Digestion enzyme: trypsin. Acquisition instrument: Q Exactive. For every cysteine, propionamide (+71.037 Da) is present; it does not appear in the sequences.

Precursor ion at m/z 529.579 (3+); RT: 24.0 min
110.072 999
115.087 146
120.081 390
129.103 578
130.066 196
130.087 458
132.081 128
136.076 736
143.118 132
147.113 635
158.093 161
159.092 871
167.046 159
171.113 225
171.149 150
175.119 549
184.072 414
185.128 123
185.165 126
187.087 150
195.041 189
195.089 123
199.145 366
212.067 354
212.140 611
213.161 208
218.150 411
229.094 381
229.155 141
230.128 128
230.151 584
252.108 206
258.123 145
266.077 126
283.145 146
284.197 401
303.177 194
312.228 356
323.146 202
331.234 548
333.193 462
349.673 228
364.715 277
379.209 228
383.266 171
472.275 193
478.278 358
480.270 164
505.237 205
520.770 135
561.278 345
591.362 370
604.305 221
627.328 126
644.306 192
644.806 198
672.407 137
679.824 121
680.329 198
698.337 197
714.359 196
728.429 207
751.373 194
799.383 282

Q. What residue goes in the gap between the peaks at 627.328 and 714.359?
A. The residue mass of serine (S) is 87.032, which matches the gap of 87.031.

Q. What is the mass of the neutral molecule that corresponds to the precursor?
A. 1585.715 Da, obtained as 3 × (m/z − 1.00728).

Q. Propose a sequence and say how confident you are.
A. NNAGGHANHSFFWK, confident, 99%

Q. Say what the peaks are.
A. [(147.113, "y1"), (333.193, "y2"), (627.328, "y4"), (714.359, "y5"), (644.306, "y11^2"), (679.824, "y12^2"), (229.094, "b2"), (129.103, "y1-H2O"), (130.087, "y1-NH3"), (212.067, "b2-NH3"), (252.108, "internal GGH"), (323.146, "internal HAN"), (110.072, "H immonium"), (120.081, "F immonium"), (159.092, "W immonium"), (644.806, "y11^2+i"), (680.329, "y12^2+i")]